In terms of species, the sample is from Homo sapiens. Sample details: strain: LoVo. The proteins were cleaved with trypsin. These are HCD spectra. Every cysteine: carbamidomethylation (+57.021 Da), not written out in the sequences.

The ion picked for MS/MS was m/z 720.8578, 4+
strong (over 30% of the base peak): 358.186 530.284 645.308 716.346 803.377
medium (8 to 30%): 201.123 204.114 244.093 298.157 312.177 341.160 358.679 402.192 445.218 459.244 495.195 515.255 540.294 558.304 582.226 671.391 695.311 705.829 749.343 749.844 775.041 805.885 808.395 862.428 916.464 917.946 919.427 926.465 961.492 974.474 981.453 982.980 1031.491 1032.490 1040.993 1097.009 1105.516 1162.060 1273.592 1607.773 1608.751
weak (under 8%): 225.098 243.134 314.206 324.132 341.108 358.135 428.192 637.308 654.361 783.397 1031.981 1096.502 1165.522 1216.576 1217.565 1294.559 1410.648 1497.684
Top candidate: (carb)-WKSLLENDQLLSHGGQDLSADAFHR
Probability: 99%
Modified residues: carbamylation on the N-terminus
Chemical formula: C125H190N38O41
Explained intensity: 83%
Cleavages seen: 20 of 24
Protein: Tuftelin-interacting protein 11 (TFIP11, Q9UBB9)
Ions assigned: 803.38 -> y7, 645.31 -> y5, 530.28 -> y4, 716.35 -> y6, 358.19 -> b2, 805.89 -> y15^2, 201.12 -> int SL, 749.84 -> y14^2 13C, 459.24 -> y3, 749.34 -> y14^2, 862.43 -> y16^2, 1273.59 -> y12, 1105.52 -> y20^2, 705.83 -> y13^2, 916.46 -> y8, 1040.99 -> y19^2, 341.16 -> b2-NH3, 1032.49 -> y19-NH3^2, 312.18 -> y2, 402.19 -> y7^2, 917.95 -> y17-NH3^2, 1031.49 -> y9, 445.22 -> b3, 1162.06 -> y21^2, 1097.01 -> y20-NH3^2, 926.47 -> y17^2, 982.98 -> b17^2, 244.09 -> int EN, 515.26 -> b8^2, 540.29 -> b4-H2O, 558.30 -> b4, 974.47 -> b17-NH3^2, 671.39 -> b5, 358.68 -> y6^2, 775.04 -> y21^3, 314.21 -> int SLL, 654.36 -> b5-NH3, 1096.50 -> y20-H2O^2, 225.10 -> int SH, 1497.68 -> y14, 783.40 -> b6-NH3, 243.13 -> int LE, 1031.98 -> y19-H2O^2, 1216.58 -> y11, 358.14 -> int NDQ, 428.19 -> b3-NH3, 637.31 -> y12^2, 1410.65 -> y13